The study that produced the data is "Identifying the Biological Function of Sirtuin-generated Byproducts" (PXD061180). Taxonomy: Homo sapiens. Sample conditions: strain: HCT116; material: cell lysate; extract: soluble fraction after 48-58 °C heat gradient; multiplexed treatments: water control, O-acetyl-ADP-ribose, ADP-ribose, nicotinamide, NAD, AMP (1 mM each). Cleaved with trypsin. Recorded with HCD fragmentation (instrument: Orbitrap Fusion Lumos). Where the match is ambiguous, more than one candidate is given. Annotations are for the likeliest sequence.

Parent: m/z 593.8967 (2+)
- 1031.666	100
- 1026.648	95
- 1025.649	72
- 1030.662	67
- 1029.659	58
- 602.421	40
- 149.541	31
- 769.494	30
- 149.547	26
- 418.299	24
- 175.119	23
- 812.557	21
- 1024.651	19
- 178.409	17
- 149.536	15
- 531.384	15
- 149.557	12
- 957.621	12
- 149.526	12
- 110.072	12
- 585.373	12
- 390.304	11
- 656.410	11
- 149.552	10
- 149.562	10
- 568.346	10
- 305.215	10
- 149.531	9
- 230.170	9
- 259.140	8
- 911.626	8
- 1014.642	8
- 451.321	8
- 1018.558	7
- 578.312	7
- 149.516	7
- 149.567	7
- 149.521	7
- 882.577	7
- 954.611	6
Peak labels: 175.119 y1 +R, 585.373 y5, 656.410 y6 +A, 769.494 y7 +I, 418.299 b1 +[TMTpro]-I, 531.384 b2 +I, 602.421 b3 +A, 812.557 b5 +PL, 911.626 b6 +V, 259.140 y2-NH3, 568.346 y5-NH3, 390.304 a1, 305.215 whole tag
Best match: [TMTpro]-IIAPLVTR (firm)
Formula: C49[13C]7H100N12[15N]2O13 | Monoisotopic mass: 1185.7770 Da | Matched intensity: 26% | Backbone bonds with an ion: 6 of 7 | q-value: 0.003